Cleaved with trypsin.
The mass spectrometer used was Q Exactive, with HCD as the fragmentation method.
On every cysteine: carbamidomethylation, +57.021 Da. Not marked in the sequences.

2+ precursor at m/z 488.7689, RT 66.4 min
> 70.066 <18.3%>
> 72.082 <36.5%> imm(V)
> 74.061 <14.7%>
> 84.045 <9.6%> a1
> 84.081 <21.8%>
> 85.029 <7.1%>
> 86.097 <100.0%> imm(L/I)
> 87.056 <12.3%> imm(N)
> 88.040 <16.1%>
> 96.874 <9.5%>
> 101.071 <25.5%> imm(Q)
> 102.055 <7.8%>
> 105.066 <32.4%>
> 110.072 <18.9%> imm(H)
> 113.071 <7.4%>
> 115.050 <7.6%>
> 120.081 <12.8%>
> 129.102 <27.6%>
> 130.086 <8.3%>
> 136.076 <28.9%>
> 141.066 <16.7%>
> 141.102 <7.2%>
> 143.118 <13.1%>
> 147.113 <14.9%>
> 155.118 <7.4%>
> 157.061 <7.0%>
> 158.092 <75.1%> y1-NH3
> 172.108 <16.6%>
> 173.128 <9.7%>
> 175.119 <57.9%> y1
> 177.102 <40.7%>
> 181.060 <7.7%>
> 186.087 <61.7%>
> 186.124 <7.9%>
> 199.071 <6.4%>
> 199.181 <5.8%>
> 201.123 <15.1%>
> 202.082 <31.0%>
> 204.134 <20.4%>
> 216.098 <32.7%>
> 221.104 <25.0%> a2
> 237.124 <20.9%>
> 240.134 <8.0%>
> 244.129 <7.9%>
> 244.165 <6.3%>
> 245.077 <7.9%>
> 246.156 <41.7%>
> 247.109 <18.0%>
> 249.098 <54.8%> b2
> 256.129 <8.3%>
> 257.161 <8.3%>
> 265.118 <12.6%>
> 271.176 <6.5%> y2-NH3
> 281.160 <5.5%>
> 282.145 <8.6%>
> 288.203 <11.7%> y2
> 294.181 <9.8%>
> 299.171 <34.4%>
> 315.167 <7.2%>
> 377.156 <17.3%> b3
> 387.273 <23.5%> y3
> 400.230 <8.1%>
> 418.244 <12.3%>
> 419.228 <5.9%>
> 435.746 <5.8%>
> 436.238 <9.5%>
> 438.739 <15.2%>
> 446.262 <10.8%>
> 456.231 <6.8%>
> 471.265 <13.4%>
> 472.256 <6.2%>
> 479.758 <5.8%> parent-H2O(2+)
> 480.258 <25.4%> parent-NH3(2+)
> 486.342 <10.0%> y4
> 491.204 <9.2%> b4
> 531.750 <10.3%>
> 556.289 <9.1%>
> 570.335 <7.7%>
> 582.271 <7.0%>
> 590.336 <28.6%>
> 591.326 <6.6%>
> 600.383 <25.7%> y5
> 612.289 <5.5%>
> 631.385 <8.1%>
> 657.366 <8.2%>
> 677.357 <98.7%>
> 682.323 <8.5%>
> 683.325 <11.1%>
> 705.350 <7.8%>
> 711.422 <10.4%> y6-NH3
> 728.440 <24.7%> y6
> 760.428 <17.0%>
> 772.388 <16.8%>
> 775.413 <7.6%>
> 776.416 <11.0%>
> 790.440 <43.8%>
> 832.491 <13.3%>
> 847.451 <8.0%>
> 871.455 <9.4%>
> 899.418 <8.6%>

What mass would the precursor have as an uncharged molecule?
975.523 Da, from (m/z − 1.00728) × 2.

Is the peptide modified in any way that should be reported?
Yes, record cyclisation to pyroglutamate on the N-terminus.

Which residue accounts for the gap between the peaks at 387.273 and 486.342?
The two peaks differ by 99.069; this matches valine (V), residue mass 99.068.

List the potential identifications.
[Gln->pyro-Glu]-QHQNVVIR (high)

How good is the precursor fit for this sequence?
Error in ppm: -1.8 (calculated m/z 488.7698).